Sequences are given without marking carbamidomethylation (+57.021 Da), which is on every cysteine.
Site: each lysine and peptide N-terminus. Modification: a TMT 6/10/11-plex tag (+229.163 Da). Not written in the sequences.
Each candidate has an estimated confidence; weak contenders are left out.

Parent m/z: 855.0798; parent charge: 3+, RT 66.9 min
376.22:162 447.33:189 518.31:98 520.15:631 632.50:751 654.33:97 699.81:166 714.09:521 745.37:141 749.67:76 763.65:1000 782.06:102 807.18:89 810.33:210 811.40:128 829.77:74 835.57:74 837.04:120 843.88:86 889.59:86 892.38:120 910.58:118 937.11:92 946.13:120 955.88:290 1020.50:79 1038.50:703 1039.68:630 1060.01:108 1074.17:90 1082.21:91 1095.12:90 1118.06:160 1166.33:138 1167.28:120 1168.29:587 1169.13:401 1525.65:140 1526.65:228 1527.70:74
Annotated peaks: 520.15 y10 2+; 632.50 b9 2+; 654.33 y7; 699.81 y13 2+; 714.09 b10 2+; 763.65 b11 2+; 807.18 b5; 810.33 y8; 811.40 y8 iso1; 955.88 b14 2+; 1020.50 y10-H2O; 1038.50 y10; 1082.21 b17 2+; 1166.33 b8; 1167.28 b8 iso1; 1168.29 b19 2+; 1525.65 b11
ID: AFDEDEDDPYVPMRPGVATPL
Chance of being right: 90%
Close rivals: n/a
Modifications: only the fixed ones; Chemical formula: C111[13C]4H172N25[15N]O38S; Error: +1.0 ppm; Cleavages seen: 9 of 20; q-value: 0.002; Protein: Insulin receptor substrate 4 (IRS4, O14654); Termini: one end was not made by the enzyme; Residues the ladder does not order: A1-D5, E6-D8, P12-M13, P15-V17, A18-T19, P20-L21

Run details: The sample was obtained from Homo sapiens. The study maps proteins near the angiotensin II type 1 receptor (AT1R) after stimulation with six ligands of different bias (full agonist, partial agonist, G protein-biased and beta-arrestin-biased agonists) at 90 s, 10 min and 60 min, using APEX peroxidase proximity labeling in receptor-overexpressing cells. Biotinylated proteins were enriched and quantified by multiplexed TMT proteomics, with four independent experiments per time point. Experimental condition: material: cells (streptavidin-enriched proximity-labeled proteins); genotype: doxycycline-inducible AT1R-APEX overexpression; extract: biotin-streptavidin enrichment; method: TMT multiplexed labeling, Orbitrap. Enzyme: trypsin. These are CID spectra. Fragments were measured at unit resolution, so match them within 0.5 m/z.